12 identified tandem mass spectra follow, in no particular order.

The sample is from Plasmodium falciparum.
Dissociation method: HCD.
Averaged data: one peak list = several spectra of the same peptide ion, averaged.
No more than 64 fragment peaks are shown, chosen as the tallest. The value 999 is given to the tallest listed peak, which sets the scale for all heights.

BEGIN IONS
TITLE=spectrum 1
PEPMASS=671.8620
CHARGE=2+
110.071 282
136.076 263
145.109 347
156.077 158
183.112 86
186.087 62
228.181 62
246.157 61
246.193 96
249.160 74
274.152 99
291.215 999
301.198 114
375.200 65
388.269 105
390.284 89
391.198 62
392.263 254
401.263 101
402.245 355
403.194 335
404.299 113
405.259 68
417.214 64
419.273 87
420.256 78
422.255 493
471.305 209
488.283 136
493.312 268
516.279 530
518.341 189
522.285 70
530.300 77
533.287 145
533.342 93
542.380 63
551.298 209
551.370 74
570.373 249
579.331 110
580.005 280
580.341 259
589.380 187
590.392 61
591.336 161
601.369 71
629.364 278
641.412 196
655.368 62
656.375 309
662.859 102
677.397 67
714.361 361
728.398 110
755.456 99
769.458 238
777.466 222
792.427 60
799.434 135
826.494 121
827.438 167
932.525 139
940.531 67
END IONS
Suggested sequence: [+144.1021]-EELLYEMK[+144.1021]
P(correct): 0.99
Matched peaks: y1 = 291.215, b3 = 516.279, y2 = 422.255, y4 = 714.361, tag ion = 145.109, b2 = 403.194, b4 = 629.364, Imm-Y = 136.076, y3 = 551.298, y5 = 827.438, y3-H2O = 533.287, a3 = 488.283, parent-H2O 2+ = 662.859, b1 = 274.152, a4 = 601.369, y6 = 940.531, a2 = 375.200, a1 = 246.157, b5 = 792.427

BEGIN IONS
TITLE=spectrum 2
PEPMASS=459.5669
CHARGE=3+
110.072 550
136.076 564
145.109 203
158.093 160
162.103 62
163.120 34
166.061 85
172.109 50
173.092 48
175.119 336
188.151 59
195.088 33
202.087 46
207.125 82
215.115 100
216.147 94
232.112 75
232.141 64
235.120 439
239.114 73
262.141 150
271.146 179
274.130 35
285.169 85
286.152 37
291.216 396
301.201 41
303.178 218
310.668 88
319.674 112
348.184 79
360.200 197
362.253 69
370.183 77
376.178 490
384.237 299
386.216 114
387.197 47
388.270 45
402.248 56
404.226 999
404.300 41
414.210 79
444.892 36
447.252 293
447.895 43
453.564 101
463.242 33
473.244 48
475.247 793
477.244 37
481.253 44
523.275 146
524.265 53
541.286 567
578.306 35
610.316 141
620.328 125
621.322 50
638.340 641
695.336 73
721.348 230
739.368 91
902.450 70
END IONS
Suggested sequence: [+144.1021]-AC[+57.0215]VYTPHTAGR
P(correct): 0.99
Matched peaks: y4 = 404.226, b3 = 475.247, y6 = 638.340, y5 = 541.286, Imm-Y = 136.076, Imm-H = 110.072, b2 = 376.178, internal PH = 235.120, y1 = 175.119, a3 = 447.252, b5-H2O = 721.348, y3 = 303.178, tag ion = 145.109, y5 2+ = 271.146, y1-NH3 = 158.093, y5-H2O 2+ = 262.141, y5-H2O = 523.275, y6-H2O = 620.328, y4-H2O = 386.216, y6 2+ = 319.674, parent-H2O 3+ = 453.564, y2-NH3 = 215.115, b1 = 216.147, y6-H2O 2+ = 310.668, y3-H2O = 285.169, internal PH-CO = 207.125, a2 = 348.184, internal HT = 239.114, y8 = 902.450, y2 = 232.141, a1 = 188.151, y6-H2O isotope = 621.322, internal TA = 173.092, y4-NH3 = 387.197, y3-NH3 = 286.152

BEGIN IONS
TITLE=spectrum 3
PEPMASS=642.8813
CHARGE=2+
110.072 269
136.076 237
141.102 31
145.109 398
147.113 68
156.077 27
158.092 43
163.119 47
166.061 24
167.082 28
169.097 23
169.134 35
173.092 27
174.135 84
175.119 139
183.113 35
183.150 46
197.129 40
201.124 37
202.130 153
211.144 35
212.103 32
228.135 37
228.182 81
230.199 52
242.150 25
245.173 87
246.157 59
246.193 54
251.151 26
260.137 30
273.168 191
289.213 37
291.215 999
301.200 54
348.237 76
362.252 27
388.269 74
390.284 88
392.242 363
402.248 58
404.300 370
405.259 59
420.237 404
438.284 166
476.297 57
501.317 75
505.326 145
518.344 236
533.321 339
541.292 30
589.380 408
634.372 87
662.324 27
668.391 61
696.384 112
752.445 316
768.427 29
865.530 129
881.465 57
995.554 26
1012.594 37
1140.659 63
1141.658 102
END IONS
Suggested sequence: [+144.1021]-GAFLYANLK[+144.1021]
P(correct): 0.99
Matched peaks: y1 = 291.215, y4 = 589.380, b3 = 420.237, tag ion = 145.109, y2 = 404.300, a3 = 392.242, b4 = 533.321, y5 = 752.445, Imm-Y = 136.076, y3 = 518.344, b2 = 273.168, b1 = 202.130, a4 = 505.326, y6 = 865.530, b5 = 696.384, parent-NH3 2+ = 634.372, a2 = 245.173, a1 = 174.135, y3-NH3 = 501.317, a5 = 668.391, b7 = 881.465, internal NL = 228.135, y7 = 1012.594

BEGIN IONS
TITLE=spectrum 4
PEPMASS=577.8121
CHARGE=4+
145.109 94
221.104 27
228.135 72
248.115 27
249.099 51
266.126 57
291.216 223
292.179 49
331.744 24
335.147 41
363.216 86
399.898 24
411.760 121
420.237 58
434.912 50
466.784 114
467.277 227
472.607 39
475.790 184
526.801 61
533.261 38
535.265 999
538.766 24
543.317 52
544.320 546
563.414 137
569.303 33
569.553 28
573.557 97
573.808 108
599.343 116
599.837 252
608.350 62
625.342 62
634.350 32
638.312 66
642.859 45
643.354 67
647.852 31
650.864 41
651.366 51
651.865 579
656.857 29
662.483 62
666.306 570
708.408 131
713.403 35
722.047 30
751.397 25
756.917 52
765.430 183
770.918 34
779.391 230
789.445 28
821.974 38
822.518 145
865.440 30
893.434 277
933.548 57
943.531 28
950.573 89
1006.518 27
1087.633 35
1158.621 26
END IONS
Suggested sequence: [+144.1021]-FQDMLNISQHQC[+57.0215]VK[+144.1021]K[+144.1021]
P(correct): 0.99
Matched peaks: b3 = 535.265, y8 2+ = 651.865, b4 = 666.306, y6 2+ = 544.320, b6 = 893.434, y7-NH3 2+ = 599.837, b5 = 779.391, y5-NH3 2+ = 467.277, y1 = 291.216, y5 2+ = 475.790, y10 2+ = 765.430, y4 = 822.518, y2 = 563.414, y9 2+ = 708.408, y4 2+ = 411.760, parent-NH3 4+ isotope = 573.808, parent-NH3 4+ = 573.557, tag ion = 145.109, y5 = 950.573, y6 3+ = 363.216, internal LN = 228.135, y8-NH3 2+ = 643.354, a4 = 638.312, y7 2+ = 608.350, y3 = 662.483, b2 = 420.237, internal QH = 266.126, y5-NH3 = 933.548, y10-NH3 2+ = 756.917, y8 3+ = 434.912, b1 = 292.179, y8-H2O 2+ = 642.859, y9 3+ = 472.607, y11 2+ = 821.974, y6 = 1087.633, a6 = 865.440, b7 = 1006.518, a5 = 751.397, y3 2+ = 331.744

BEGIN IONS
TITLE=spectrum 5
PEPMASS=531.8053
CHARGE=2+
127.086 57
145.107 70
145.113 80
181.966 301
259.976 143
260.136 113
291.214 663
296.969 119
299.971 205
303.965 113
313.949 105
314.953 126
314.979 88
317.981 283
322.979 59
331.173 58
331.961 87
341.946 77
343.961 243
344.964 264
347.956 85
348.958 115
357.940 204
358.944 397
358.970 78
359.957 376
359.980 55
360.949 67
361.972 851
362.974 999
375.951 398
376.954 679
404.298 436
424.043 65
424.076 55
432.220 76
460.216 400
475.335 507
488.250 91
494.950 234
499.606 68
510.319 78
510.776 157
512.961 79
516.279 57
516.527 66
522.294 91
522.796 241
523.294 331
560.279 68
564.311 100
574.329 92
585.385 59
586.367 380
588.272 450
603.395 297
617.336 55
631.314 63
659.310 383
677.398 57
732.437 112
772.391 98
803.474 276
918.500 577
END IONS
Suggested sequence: [+144.1021]-DAEQALK[+144.1021]
P(correct): 0.99
Matched peaks: y1 = 291.214, y3 = 475.335, b4 = 588.272, y2 = 404.298, b3 = 460.216, b5 = 659.310, y4-NH3 = 586.367, parent-NH3 2+ = 523.294, y4 = 603.395, y6 = 803.474, parent-H2O 2+ = 522.796, b1 = 260.136, y5 = 732.437, b6 = 772.391, a3 = 432.220, tag ion = 145.107, a4 = 560.279, a5 = 631.314, y4-H2O = 585.385, b2 = 331.173

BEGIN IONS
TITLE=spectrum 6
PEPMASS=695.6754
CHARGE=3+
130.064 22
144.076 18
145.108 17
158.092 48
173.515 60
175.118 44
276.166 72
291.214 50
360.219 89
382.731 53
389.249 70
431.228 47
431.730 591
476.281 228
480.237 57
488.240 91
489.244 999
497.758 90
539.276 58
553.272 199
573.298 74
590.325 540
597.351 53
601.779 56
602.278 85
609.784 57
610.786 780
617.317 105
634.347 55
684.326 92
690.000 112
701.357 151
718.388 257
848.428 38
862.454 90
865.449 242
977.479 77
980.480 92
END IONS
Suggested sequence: [+144.1021]-ERFGIDDQDFQNSLTR
P(correct): 0.99
Matched peaks: b7 2+ = 489.244, b9 2+ = 610.786, b6 2+ = 431.730, y5 = 590.325, y6 = 718.388, y7 = 865.449, y4 = 476.281, b8 2+ = 553.272, y6-NH3 = 701.357, parent-NH3 3+ = 690.000, b4-NH3 = 617.317, b10 2+ = 684.326, y8 = 980.480, b6 = 862.454, b9-NH3 2+ = 602.278, b7 = 977.479, y5-NH3 = 573.298, y2 = 276.166, y3 = 389.249, b7-H2O 2+ = 480.237, b9-H2O 2+ = 601.779, b4 = 634.347, y1-NH3 = 158.092, y1 = 175.118, y7-NH3 = 848.428, tag ion = 145.108

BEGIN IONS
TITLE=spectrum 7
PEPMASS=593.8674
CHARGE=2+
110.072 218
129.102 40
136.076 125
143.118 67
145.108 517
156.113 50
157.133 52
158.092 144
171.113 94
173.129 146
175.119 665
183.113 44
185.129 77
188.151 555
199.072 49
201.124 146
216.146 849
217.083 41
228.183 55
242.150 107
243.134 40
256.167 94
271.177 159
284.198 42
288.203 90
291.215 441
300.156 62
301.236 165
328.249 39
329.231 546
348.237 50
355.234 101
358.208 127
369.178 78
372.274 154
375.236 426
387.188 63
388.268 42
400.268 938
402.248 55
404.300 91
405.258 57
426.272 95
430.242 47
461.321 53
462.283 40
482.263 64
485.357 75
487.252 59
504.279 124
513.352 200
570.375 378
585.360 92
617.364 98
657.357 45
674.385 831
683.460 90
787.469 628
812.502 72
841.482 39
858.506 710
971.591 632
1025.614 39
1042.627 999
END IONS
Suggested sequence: [+144.1021]-ALALGIESIR
P(correct): 0.99
Matched peaks: b3 = 400.268, b1 = 216.146, y6 = 674.385, y8 = 858.506, y1 = 175.119, y9 = 971.591, y7 = 787.469, a1 = 188.151, b2 = 329.231, tag ion = 145.108, y3 = 375.236, b5 = 570.375, b4 = 513.352, a2 = 301.236, y2-NH3 = 271.177, a3 = 372.274, internal SI = 201.124, internal SI-CO = 173.129, y1-NH3 = 158.092, y3-NH3 = 358.208, y4 = 504.279, internal ALG = 242.150, internal LALG = 355.234, y5 = 617.364, internal LG = 171.113, parent-NH3 2+ = 585.360, b6 = 683.460, y2 = 288.203, internal LA = 185.129, a4 = 485.357, b7 = 812.502, internal LG-CO = 143.118, internal GIES = 387.188, internal GIE = 300.156, y4-NH3 = 487.252, internal LA-CO = 157.133, internal ES-H2O = 199.072, y6-NH3 = 657.357, internal SI-H2O = 183.113, internal LGI = 284.198, internal ES = 217.083, internal IE = 243.134, y8-NH3 = 841.482

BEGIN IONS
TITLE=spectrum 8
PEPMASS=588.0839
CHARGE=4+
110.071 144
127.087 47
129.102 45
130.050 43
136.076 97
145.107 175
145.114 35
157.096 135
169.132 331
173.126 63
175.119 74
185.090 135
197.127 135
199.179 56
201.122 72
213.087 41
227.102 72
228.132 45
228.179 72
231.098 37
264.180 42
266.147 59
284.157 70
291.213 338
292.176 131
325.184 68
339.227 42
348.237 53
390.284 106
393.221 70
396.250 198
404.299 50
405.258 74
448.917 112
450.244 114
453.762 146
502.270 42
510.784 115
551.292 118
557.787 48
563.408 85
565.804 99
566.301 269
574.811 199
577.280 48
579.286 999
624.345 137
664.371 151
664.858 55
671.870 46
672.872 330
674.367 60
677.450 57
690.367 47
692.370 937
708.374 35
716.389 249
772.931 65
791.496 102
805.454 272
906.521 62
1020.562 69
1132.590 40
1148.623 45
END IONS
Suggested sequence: [+144.1021]-FTGELIISPVQNDNNK[+144.1021]K[+144.1021]
P(correct): 0.99
Matched peaks: b4 = 579.286, b5 = 692.370, y1 = 291.213, internal PV-CO = 169.132, y9 2+ = 672.872, b6 = 805.454, y7-NH3 2+ = 566.301, y10 2+ = 716.389, y7 2+ = 574.811, y4 2+ = 396.250, tag ion = 145.107, a5 = 664.371, y5 2+ = 453.762, y8 2+ = 624.345, internal PV = 197.127, internal SP = 185.090, internal SP-CO = 157.096, b1 = 292.176, a4 = 551.292, y6 2+ = 510.784, b3 = 450.244, y9 3+ = 448.917, y4 = 791.496, y7-H2O 2+ = 565.804, y2 = 563.408, internal IS = 201.122, b2 = 393.221, internal SPV = 284.157, y6 = 1020.562, internal PVQ = 325.184, y11 2+ = 772.931, internal IS-CO = 173.126, y5 = 906.521, internal SPV-H2O = 266.147, y3 = 677.450, y7 = 1148.623, internal VQ = 228.132, y6-NH3 2+ = 502.270, a1 = 264.180, y3 2+ = 339.227

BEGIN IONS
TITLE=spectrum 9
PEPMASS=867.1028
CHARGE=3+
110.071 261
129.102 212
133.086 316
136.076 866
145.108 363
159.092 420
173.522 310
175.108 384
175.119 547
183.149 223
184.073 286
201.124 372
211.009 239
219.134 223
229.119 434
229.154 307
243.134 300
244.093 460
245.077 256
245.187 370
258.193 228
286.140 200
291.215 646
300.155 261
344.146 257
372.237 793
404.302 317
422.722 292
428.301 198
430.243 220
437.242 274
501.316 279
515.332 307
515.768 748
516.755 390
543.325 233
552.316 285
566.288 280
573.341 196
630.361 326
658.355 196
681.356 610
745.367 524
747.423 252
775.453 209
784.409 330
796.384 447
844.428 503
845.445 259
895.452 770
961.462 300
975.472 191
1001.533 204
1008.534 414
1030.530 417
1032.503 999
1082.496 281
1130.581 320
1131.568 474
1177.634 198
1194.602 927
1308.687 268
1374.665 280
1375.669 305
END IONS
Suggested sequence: [+144.1021]-AGVPM[+15.9949]EVMGLM[+15.9949]LGEIVDEYTIR
P(correct): 0.99
Matched peaks: b9 = 1032.503, y10 = 1194.602, Imm-Y = 136.076, b3 = 372.237, y7 = 895.452, y5 = 681.356, y1 = 175.119, b6 = 745.367, b7 = 844.428, y6 = 796.384, y8 = 1008.534, tag ion = 145.108, y13 2+ = 784.409, y4 = 552.316, internal LGE = 300.155, b7 isotope = 845.445, internal VDE = 344.146, b8 = 975.472

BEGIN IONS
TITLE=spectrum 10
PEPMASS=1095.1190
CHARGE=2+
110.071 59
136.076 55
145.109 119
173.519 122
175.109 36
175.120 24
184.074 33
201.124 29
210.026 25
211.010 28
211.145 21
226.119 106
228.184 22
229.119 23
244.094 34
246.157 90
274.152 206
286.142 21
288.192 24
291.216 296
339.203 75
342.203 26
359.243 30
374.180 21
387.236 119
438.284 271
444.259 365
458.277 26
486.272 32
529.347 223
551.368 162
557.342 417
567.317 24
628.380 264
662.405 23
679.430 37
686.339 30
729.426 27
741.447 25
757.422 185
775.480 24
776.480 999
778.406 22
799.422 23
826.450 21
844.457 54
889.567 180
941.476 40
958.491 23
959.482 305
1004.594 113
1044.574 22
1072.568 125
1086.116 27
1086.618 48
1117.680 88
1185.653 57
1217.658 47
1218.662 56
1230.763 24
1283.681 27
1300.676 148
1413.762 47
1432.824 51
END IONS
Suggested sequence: [+144.1021]-ELGLAESDIIDIPQLFK[+144.1021]
P(correct): 0.99
Matched peaks: y5 = 776.480, b4 = 557.342, b3 = 444.259, b8 = 959.482, y1 = 291.216, y2 = 438.284, b5 = 628.380, a4 = 529.347, b1 = 274.152, b6 = 757.422, y6 = 889.567, y3 = 551.368, b11 = 1300.676, b9 = 1072.568, tag ion = 145.109, b2 = 387.236, y7 = 1004.594, internal PQ = 226.119, a1 = 246.157, y8 = 1117.680, internal IPQ = 339.203, b10 = 1185.653, b7 = 844.457, y11 = 1432.824, parent-NH3 2+ = 1086.618, b12 = 1413.762, b8-H2O = 941.476, y4 = 679.430, internal PQLF = 486.272, a2 = 359.243, internal DI-CO = 201.124, parent-H2O 2+ = 1086.116, a6 = 729.426, internal DII = 342.203, y9 = 1230.763, y4-NH3 = 662.405, internal DI = 229.119, a9 = 1044.574, b7-H2O = 826.450, internal IP = 211.145

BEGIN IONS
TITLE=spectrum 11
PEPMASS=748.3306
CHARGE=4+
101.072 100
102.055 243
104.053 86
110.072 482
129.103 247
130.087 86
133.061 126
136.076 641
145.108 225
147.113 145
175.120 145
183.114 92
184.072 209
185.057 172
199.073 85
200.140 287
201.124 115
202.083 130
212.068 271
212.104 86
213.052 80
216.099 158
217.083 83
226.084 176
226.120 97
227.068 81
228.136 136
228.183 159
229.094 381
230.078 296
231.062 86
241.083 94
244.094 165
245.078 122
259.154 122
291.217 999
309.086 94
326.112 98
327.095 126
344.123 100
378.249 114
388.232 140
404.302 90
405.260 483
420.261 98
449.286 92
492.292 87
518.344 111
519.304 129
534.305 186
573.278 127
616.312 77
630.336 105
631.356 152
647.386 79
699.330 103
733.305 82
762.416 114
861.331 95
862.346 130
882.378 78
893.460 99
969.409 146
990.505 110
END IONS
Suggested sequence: [+144.1021]-DEEDNNASTTGSNNITTISC[+57.0215]DDSNK[+144.1021]
P(correct): 0.90
Matched peaks: y1 = 291.217, y2 = 405.260, Imm-E = 102.055, tag ion = 145.108, y7 = 969.409, y2-NH3 = 388.232, b6 = 861.331, y3 = 492.292, y6 = 882.378

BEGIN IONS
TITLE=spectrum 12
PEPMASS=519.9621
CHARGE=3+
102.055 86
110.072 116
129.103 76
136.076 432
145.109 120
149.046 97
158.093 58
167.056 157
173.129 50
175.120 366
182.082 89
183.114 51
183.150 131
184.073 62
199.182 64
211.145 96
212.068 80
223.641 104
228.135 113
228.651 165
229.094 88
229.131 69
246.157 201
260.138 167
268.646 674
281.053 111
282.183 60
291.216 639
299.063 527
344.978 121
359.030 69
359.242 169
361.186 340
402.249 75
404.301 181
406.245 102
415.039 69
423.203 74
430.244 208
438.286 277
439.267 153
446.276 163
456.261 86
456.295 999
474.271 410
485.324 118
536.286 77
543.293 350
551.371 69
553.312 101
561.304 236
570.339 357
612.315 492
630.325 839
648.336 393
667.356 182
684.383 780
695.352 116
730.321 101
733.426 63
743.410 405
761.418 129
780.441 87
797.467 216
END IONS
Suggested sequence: [+144.1021]-DTISSLLNNPLAR
P(correct): 0.99
Matched peaks: y4 = 456.295, b5-H2O = 630.325, y6 = 684.383, b3 = 474.271, b6-H2O = 743.410, b5 = 648.336, y1 = 175.120, y5 = 570.339, b4-H2O = 543.293, b2 = 361.186, y4-H2O = 438.286, b4 = 561.304, y7 = 797.467, y2 = 246.157, y6-NH3 = 667.356, y3 = 359.242, b1 = 260.138, y4 2+ = 228.651, a3 = 446.276, y4-NH3 = 439.267, internal PL-CO = 183.150, b6 = 761.418, tag ion = 145.109, internal LN = 228.135, y5-NH3 = 553.312, internal PL = 211.145, internal NN = 229.094, y7-NH3 = 780.441, b3-H2O = 456.261, y2-NH3 = 229.131, a6 = 733.426, internal PLA = 282.183, y1-NH3 = 158.093